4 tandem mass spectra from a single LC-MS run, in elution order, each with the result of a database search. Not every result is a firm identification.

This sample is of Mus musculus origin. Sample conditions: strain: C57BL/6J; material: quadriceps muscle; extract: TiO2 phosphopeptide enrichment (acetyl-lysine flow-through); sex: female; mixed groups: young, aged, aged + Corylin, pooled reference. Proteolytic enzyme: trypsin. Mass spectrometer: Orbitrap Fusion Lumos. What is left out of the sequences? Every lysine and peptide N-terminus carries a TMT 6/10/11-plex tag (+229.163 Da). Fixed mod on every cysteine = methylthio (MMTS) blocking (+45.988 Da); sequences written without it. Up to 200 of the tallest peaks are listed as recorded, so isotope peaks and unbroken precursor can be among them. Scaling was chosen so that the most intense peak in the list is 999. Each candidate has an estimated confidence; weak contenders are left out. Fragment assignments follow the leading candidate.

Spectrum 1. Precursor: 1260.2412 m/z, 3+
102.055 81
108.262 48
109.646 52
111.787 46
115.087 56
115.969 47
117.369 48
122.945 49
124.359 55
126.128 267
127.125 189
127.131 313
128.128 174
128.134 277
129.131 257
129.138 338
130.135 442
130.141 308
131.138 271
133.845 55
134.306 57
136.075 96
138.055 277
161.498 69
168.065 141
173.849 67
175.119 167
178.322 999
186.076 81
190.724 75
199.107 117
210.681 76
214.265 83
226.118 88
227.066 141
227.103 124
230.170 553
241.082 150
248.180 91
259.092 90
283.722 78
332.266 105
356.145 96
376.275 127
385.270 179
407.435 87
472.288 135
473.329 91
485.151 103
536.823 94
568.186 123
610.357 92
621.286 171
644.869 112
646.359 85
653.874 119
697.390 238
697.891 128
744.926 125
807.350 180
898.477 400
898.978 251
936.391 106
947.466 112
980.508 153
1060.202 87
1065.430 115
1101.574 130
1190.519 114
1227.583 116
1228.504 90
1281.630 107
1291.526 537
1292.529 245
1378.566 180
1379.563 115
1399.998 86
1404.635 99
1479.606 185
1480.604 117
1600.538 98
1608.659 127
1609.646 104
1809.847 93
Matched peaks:
* 102.055 = E immonium
* 126.128 = reporter
* 127.125 = reporter
* 127.131 = reporter
* 128.128 = reporter
* 128.134 = reporter
* 129.131 = reporter
* 129.138 = reporter
* 130.135 = reporter
* 130.141 = reporter
* 131.138 = reporter
* 136.075 = Y immonium
* 175.119 = y1
* 230.170 = intact tag
* 356.145 = internal-PEE
* 385.270 = b3-H3PO4++
* 472.288 = y4
* 536.823 = b6-H3PO4++
* 610.357 = b7-H3PO4++
* 621.286 = y5
* 653.874 = b8-H3PO4++
* 697.390 = b9-H3PO4++
* 697.891 = b9-H3PO4++ iso1
* 807.350 = y7
* 898.477 = b13-H3PO4++
* 898.978 = b13-H3PO4++ iso1
* 936.391 = y8
* 947.466 = b13++
* 1065.430 = y9
* 1291.526 = y11
* 1292.529 = y11 iso1
* 1378.566 = y12
* 1379.563 = y12 iso1
* 1479.606 = y13
* 1480.604 = y13 iso1
* 1608.659 = y14
Top hit: KIS[Phospho]SESFSSLSSDYLETSPEEEGECPLSR with an M+1 precursor (confidence 75%); alternatively KISS[Phospho]ESFSSLSSDYLETSPEEEGECPLSR with an M+1 precursor (confidence 10%); alternatively KISSES[Phospho]FSSLSSDYLETSPEEEGECPLSR with an M+1 precursor (confidence 10%)
Precursor neutral mass: 3777.702 Da (M+1 peak)

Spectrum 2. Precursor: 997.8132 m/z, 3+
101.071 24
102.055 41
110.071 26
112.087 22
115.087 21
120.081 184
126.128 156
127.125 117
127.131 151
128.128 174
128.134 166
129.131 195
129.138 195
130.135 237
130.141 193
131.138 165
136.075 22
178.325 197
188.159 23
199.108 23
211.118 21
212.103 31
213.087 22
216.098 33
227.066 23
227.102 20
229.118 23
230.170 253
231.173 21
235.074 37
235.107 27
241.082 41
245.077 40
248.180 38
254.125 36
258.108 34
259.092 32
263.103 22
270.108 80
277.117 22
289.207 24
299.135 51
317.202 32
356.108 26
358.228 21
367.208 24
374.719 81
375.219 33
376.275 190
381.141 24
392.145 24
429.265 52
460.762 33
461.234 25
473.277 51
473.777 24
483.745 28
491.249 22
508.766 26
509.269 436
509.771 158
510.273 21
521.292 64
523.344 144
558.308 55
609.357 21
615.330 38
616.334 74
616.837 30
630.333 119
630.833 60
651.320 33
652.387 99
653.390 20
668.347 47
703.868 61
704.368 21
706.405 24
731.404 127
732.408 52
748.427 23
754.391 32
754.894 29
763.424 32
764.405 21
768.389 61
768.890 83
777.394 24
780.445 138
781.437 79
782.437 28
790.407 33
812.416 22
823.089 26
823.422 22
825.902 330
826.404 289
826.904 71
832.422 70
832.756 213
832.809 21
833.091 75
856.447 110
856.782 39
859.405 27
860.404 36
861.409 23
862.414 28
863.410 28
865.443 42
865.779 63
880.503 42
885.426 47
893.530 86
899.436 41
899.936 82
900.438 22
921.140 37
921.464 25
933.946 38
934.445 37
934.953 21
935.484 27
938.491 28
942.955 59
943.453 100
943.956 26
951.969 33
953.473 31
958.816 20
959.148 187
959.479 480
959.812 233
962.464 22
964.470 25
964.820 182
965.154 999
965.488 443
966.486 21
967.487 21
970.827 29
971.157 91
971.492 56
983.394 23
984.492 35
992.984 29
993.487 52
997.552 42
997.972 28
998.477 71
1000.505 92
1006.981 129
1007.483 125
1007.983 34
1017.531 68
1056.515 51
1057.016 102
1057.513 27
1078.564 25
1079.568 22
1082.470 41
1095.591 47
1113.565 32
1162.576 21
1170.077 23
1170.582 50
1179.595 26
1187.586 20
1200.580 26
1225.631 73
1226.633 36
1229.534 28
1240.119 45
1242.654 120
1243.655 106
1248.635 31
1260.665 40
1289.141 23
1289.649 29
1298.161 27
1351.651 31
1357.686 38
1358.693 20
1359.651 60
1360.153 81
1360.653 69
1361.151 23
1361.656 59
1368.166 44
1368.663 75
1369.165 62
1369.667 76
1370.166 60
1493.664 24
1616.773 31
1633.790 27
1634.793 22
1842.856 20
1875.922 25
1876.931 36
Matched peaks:
* 101.071 = Q immonium
* 102.055 = E immonium
* 112.087 = R-NH3 immonium
* 120.081 = F immonium
* 126.128 = reporter
* 127.125 = reporter
* 127.131 = reporter
* 128.128 = reporter
* 128.134 = reporter
* 129.131 = reporter
* 129.138 = reporter
* 130.135 = reporter
* 130.141 = reporter
* 131.138 = reporter
* 230.170 = intact tag
* 231.173 = intact tag iso1
* 270.108 = internal-PGD
* 289.207 = a1
* 317.202 = b1
* 374.719 = b5++
* 375.219 = b5++ iso1
* 392.145 = internal-FED
* 509.269 = b8++
* 509.771 = b8++ iso1
* 510.273 = b8++ iso2
* 521.292 = b3
* 630.333 = b10++
* 630.833 = b10++ iso1
* 703.868 = b11++
* 704.368 = b11++ iso1
* 731.404 = b5-NH3
* 732.408 = b5-NH3 iso1
* 748.427 = b5
* 768.389 = b12++
* 768.890 = b12++ iso1
* 825.902 = b13++
* 826.404 = b13++ iso1
* 826.904 = b13++ iso2
* 899.436 = b14++
* 899.936 = b14++ iso1
* 900.438 = b14++ iso2
* 933.946 = b15-H2O++
* 934.445 = b15-H2O++ iso1
* 934.953 = b15-H2O++ iso2
* 942.955 = b15++
* 943.453 = b15++ iso1
* 943.956 = b15++ iso2
* 965.154 = p-H3PO4+++
* 965.488 = p-H3PO4+++ iso1
* 1000.505 = b8-NH3
* 1006.981 = b16++
* 1007.483 = b16++ iso1
* 1007.983 = b16++ iso2
* 1017.531 = b8
* 1056.515 = b17++
* 1057.016 = b17++ iso1
* 1057.513 = b17++ iso2
* 1170.077 = b19++
* 1170.582 = b19++ iso1
* 1289.141 = b21-NH3++
* 1289.649 = b21-NH3++ iso1
Top hit: SGFARPGDLEFEDFSQVINRVPS[Phospho]D (confidence 98%)
Precursor neutral mass: 2990.418 Da | Termini: one end was not made by the enzyme

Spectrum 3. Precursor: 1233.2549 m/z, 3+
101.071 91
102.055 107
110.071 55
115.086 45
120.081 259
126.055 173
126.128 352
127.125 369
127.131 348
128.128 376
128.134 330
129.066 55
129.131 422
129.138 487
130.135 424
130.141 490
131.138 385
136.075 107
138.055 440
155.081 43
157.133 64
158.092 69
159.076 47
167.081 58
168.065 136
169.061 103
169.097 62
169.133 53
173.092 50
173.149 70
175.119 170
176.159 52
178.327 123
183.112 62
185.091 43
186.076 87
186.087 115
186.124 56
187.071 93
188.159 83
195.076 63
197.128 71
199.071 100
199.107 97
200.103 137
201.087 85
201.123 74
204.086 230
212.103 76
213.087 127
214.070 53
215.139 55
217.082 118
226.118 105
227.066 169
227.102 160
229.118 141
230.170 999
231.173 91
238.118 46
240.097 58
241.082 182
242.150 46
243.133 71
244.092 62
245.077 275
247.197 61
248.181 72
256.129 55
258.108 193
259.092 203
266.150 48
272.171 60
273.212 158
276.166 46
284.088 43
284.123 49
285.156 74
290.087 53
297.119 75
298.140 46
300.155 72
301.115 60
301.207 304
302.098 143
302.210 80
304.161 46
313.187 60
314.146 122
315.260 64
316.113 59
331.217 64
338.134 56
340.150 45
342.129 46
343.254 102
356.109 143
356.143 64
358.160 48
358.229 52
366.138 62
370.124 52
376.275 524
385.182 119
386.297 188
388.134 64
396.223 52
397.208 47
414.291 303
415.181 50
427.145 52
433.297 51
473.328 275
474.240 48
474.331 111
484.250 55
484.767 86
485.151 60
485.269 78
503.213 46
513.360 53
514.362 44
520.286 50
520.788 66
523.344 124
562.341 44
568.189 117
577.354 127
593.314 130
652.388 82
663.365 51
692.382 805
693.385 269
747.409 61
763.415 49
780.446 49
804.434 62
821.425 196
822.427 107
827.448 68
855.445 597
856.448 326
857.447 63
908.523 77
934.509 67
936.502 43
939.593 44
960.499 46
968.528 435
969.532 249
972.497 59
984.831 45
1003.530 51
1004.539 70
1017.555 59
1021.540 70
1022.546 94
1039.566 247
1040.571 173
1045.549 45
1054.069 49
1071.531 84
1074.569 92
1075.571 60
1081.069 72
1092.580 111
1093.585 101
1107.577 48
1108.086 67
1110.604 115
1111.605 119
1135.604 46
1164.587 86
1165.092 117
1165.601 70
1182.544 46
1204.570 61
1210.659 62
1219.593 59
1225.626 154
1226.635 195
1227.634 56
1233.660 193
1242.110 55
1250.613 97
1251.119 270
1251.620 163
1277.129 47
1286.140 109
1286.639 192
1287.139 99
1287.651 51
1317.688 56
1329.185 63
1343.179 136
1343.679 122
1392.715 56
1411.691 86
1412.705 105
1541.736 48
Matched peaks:
* 101.071 = Q immonium
* 102.055 = E immonium
* 120.081 = F immonium
* 126.128 = reporter
* 127.125 = reporter
* 127.131 = reporter
* 128.128 = reporter
* 128.134 = reporter
* 129.131 = reporter
* 129.138 = reporter
* 130.135 = reporter
* 130.141 = reporter
* 131.138 = reporter
* 136.075 = Y immonium
* 187.071 = y2-H2O
* 230.170 = intact tag
* 231.173 = intact tag iso1
* 244.092 = internal-GDA
* 258.108 = internal-AAD
* 273.212 = a1
* 285.156 = internal-VNA
* 300.155 = internal-DAI
* 301.207 = b1
* 302.098 = y3-H2O
* 302.210 = b1 iso1
* 313.187 = internal-QAI
* 314.146 = internal-NAQ
* 316.113 = internal-ADE
* 340.150 = internal-IDE-H2O
* 358.160 = internal-IDE
* 385.182 = internal-NAQA
* 386.297 = a2
* 414.291 = b2
* 415.181 = y4-H2O
* 577.354 = b3
* 692.382 = b4
* 693.385 = b4 iso1
* 827.448 = a5
* 855.445 = b5
* 856.448 = b5 iso1
* 857.447 = b5 iso2
* 968.528 = b6
* 969.532 = b6 iso1
* 1039.566 = b7
* 1040.571 = b7 iso1
* 1110.604 = b8
* 1111.605 = b8 iso1
* 1164.587 = b17-H3PO4++
* 1165.092 = b17-H3PO4++ iso1
* 1165.601 = b17-H3PO4++ iso2
* 1204.570 = b17-H2O++
* 1225.626 = b9
* 1226.635 = b9 iso1
* 1227.634 = b9 iso2
* 1250.613 = b19-H3PO4++
* 1251.119 = b19-H3PO4++ iso1
* 1251.620 = b19-H3PO4++ iso2
* 1286.140 = b20-H3PO4++
* 1286.639 = b20-H3PO4++ iso1
* 1287.139 = b20-H3PO4++ iso2
* 1287.651 = b20-H3PO4++ iso3
* 1411.691 = b11
* 1412.705 = b11 iso1
Top hit: AIYDYIAADADEVS[Phospho]FKDGDAIVNAQAIDEG (confidence 90%)
Precursor neutral mass: 3696.743 Da | Termini: one end was not made by the enzyme

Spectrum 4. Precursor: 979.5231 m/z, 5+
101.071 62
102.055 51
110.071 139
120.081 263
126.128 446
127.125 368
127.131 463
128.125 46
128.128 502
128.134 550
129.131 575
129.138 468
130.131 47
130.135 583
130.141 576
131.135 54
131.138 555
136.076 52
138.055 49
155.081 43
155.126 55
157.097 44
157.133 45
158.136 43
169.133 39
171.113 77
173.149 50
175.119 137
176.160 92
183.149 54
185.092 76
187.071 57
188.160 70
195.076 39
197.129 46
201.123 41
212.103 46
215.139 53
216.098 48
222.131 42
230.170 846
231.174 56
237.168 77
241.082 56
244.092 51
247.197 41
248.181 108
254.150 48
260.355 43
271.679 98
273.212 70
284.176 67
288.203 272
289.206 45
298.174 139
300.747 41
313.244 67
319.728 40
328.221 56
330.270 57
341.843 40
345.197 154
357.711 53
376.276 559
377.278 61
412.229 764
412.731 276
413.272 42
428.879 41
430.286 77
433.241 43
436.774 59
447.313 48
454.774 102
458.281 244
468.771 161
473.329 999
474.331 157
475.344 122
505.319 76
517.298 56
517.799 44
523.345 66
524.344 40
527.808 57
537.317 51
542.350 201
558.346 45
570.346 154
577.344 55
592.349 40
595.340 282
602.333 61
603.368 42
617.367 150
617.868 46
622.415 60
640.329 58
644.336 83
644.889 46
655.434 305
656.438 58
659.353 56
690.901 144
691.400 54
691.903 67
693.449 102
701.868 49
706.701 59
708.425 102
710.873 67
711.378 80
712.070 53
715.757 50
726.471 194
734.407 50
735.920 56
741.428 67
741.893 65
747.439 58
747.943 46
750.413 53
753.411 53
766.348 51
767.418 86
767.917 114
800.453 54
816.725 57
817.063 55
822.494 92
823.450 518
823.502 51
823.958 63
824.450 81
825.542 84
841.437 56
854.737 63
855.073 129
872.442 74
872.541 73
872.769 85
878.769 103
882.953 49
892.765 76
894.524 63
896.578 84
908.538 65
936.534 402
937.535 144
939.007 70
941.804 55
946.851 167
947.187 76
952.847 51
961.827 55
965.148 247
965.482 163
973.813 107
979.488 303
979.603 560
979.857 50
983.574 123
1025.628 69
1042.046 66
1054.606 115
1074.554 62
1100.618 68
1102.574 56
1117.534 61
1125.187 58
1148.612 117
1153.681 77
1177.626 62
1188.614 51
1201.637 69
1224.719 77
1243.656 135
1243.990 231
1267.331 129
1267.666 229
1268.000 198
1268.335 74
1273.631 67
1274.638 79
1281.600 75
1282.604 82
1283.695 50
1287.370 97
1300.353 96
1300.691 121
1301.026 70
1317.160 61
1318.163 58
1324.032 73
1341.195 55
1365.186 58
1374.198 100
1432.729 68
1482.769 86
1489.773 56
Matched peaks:
* 101.071 = Q immonium
* 102.055 = E immonium
* 110.071 = H immonium
* 120.081 = F immonium
* 126.128 = reporter
* 127.125 = reporter
* 127.131 = reporter
* 128.125 = reporter
* 128.128 = reporter
* 128.134 = reporter
* 129.131 = reporter
* 129.138 = reporter
* 130.131 = reporter
* 130.135 = reporter
* 130.141 = reporter
* 131.135 = reporter
* 131.138 = reporter
* 157.097 = internal-PS-CO
* 171.113 = internal-AV
* 185.092 = internal-PS
* 201.123 = internal-SL
* 216.098 = internal-TN
* 230.170 = intact tag
* 231.174 = intact tag iso1
* 237.168 = y2++
* 271.679 = y3-H3PO4++
* 298.174 = b3++
* 328.221 = y4-H3PO4++
* 345.197 = b1
* 376.276 = y1
* 377.278 = y1 iso1
* 412.229 = b5++
* 412.731 = b5++ iso1
* 413.272 = y6-H3PO4++
* 430.286 = a2
* 458.281 = b2
* 468.771 = b6++
* 473.329 = y2
* 474.331 = y2 iso1
* 517.298 = b7++
* 517.799 = b7++ iso1
* 542.350 = y3-H3PO4
* 595.340 = b3
* 602.333 = b9-H2O++
* 640.329 = y3
* 655.434 = y4-H3PO4
* 656.438 = y4-H3PO4 iso1
* 659.353 = b10-H2O++
* 708.425 = b4
* 726.471 = y5-H3PO4
* 741.428 = y13-H3PO4++
* 741.893 = b11++
* 753.411 = y4
* 823.450 = b5
* 824.450 = b5 iso1
* 825.542 = y6-H3PO4
* 896.578 = y7-H3PO4
* 908.538 = a6
* 936.534 = b6
* 937.535 = b6 iso1
* 1125.187 = y18-H3PO4++
* 1243.656 = b27+++
* 1243.990 = b27+++ iso1
* 1267.331 = b28+++
* 1267.666 = b28+++ iso1
* 1268.000 = b28+++ iso2
* 1268.335 = b28+++ iso3
* 1273.631 = b18++
* 1300.353 = b29+++
* 1300.691 = b29+++ iso1
* 1301.026 = b29+++ iso2
* 1317.160 = b19++
* 1324.032 = b30+++
* 1365.186 = b20-NH3++
* 1482.769 = b11
Top hit: DIHLDLPSTNFVCKDVEDSLPIKESAQAVAVALS[Phospho]PK with an M+1 precursor (confidence 95%)
Precursor neutral mass: 4892.579 Da (M+1 peak)